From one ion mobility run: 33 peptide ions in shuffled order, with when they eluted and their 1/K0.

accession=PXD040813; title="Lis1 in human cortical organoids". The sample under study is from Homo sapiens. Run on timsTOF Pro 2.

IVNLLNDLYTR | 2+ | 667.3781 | 64.7 min | 0.931
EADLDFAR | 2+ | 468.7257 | 30.9 min | 0.817
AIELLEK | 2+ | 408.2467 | 32.8 min | 0.733
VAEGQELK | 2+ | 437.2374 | 7.7 min | 0.748
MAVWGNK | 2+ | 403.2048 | 20.7 min | 0.687
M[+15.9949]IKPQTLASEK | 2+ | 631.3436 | 13.9 min | 0.930
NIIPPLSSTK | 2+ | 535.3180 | 39.5 min | 0.839
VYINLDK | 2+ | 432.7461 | 29.2 min | 0.754
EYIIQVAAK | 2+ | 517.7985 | 38.0 min | 0.836
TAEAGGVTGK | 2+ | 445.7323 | 3.7 min | 0.761
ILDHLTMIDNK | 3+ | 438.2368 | 43.3 min | 0.731
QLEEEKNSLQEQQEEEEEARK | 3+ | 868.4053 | 20.7 min | 0.992
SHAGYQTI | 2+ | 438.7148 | 12.0 min | 0.754
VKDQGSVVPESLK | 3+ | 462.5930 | 22.4 min | 0.800
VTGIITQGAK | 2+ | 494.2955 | 17.9 min | 0.802
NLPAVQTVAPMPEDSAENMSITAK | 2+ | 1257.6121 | 60.5 min | 1.236
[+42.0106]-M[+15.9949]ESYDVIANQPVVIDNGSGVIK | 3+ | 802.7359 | 70.6 min | 1.013
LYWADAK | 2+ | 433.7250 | 28.8 min | 0.781
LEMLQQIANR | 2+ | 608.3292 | 45.3 min | 0.875
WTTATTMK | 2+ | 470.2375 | 16.9 min | 0.800
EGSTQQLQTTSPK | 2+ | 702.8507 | 11.6 min | 0.938
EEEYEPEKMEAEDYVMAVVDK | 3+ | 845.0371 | 65.5 min | 0.907
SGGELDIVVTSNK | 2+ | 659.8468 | 39.0 min | 0.916
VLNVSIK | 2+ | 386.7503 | 18.4 min | 0.723
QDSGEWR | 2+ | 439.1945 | 7.3 min | 0.741
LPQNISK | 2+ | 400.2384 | 15.8 min | 0.715
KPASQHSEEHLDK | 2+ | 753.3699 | 27.7 min | 0.971
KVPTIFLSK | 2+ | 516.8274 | 35.6 min | 0.809
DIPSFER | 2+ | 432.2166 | 32.7 min | 0.752
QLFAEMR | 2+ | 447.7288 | 33.3 min | 0.800
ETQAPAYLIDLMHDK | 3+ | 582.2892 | 61.0 min | 0.850
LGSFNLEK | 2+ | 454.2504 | 32.1 min | 0.769
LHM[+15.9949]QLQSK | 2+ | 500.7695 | 3.8 min | 0.829